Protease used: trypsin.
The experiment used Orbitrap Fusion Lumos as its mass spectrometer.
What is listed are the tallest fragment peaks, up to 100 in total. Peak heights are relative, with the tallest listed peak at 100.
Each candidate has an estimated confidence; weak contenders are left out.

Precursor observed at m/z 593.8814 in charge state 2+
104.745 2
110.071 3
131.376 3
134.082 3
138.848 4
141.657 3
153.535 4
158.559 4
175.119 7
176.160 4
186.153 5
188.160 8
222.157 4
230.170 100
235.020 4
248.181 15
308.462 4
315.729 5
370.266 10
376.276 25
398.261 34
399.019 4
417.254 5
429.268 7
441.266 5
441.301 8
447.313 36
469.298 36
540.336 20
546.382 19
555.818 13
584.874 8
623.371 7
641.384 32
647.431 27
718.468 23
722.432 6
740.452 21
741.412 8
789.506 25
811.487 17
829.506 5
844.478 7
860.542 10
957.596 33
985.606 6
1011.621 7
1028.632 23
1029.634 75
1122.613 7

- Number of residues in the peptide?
  Length: 8 residues.

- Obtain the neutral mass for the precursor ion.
  The calculation (m/z − 1.00728) × 2 returns 1185.748 Da.

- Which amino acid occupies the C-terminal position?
  Lysine, symbol K.

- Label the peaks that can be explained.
  * 376.276 = y1 +K[TMT6plex]
* 447.313 = y2 +A
* 546.382 = y3 +V
* 647.431 = y4 +T
* 718.468 = y5 +A
* 789.506 = y6 +A
* 860.542 = y7 +A
* 398.261 = b2 +[TMT6plex]-PA
* 469.298 = b3 +A
* 540.336 = b4 +A
* 641.384 = b5 +T
* 740.452 = b6 +V
* 811.487 = b7 +A
* 623.371 = b5-H2O
* 370.266 = a2
* 441.301 = a3
* 584.874 = precursor-H2O 2+
* 230.170 = intact tag

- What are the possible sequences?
  1. [TMT6plex]-PAAATVAK[TMT6plex] 0.99

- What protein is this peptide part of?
  Histone H2B (A0A8C0TVM6), residues 161 to 168 (not unique: other genes encoding it, 5).

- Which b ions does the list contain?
  b2, b3, b4, b5, b6 and b7.

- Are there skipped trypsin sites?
  The peptide contains none.

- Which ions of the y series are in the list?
  y1, y2, y3, y4, y5, y6 and y7.